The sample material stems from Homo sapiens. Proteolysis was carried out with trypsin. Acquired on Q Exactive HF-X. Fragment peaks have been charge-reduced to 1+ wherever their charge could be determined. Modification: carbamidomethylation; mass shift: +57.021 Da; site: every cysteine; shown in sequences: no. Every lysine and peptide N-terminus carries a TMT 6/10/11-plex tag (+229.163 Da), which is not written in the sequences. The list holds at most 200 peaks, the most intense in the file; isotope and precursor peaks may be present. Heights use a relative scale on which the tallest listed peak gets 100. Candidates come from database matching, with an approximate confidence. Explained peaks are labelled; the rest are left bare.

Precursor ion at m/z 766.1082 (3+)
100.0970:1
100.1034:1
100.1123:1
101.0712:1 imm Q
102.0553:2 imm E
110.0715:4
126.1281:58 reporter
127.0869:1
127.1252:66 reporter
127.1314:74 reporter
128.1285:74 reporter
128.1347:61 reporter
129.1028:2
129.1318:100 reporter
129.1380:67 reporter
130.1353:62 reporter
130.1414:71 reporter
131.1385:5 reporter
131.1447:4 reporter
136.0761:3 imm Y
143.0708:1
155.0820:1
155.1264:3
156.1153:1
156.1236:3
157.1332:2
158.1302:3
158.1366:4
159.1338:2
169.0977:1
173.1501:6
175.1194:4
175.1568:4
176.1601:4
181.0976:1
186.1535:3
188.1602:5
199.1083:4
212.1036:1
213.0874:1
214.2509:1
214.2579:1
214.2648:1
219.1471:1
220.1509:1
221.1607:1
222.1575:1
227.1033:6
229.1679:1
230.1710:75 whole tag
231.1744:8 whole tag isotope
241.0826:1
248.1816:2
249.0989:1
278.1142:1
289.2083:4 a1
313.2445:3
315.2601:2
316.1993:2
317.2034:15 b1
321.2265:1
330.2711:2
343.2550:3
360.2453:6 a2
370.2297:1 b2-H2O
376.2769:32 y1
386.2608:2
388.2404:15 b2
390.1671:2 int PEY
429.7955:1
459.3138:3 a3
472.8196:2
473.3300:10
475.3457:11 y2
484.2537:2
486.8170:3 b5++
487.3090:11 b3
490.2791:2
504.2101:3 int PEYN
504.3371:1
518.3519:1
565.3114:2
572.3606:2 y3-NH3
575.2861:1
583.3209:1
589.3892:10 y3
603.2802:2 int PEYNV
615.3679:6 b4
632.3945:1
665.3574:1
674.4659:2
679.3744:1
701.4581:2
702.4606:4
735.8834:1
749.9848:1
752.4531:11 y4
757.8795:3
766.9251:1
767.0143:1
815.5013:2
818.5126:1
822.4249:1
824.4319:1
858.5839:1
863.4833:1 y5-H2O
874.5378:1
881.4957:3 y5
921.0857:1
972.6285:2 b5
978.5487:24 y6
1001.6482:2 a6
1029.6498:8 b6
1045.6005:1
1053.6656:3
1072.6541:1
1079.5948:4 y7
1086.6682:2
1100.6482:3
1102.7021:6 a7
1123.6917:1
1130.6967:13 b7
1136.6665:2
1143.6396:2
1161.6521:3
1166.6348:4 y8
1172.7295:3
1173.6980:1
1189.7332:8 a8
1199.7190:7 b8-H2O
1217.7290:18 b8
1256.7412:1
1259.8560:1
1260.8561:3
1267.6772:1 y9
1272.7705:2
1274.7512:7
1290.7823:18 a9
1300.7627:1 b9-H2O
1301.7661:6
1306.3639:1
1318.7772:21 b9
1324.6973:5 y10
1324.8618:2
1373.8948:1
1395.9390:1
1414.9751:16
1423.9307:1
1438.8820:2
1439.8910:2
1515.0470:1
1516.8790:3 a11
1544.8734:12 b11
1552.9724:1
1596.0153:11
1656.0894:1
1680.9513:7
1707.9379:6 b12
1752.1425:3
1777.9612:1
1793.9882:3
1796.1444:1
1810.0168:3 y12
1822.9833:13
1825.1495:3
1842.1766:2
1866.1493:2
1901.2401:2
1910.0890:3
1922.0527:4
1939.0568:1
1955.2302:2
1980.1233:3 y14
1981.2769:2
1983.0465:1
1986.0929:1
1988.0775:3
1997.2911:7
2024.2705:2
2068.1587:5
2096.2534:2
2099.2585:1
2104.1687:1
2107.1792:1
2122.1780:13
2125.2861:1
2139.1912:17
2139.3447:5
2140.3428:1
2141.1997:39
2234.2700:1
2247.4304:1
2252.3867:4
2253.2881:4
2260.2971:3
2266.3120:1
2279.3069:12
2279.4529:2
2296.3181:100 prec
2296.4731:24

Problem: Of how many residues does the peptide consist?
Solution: Its length is 15 residues.

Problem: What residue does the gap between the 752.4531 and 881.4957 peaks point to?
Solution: The spacing comes out at 129.0426. That corresponds to glutamate (E), residue mass 129.0426.

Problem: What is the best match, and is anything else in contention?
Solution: SAVQKGTSTPEYNVK - very strong

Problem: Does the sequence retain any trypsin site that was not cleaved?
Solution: No cut occurred after K5, so the count is 1.

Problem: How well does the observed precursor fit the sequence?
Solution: We calculate m/z 766.1087, so the error is -0.7 ppm.

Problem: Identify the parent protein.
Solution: Calpain-5 (CAPN5, O15484), residues 551 to 565.

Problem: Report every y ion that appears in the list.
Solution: y1, y2, y3, y4, y5, y6, y7, y8, y9, y10, y12 and y14.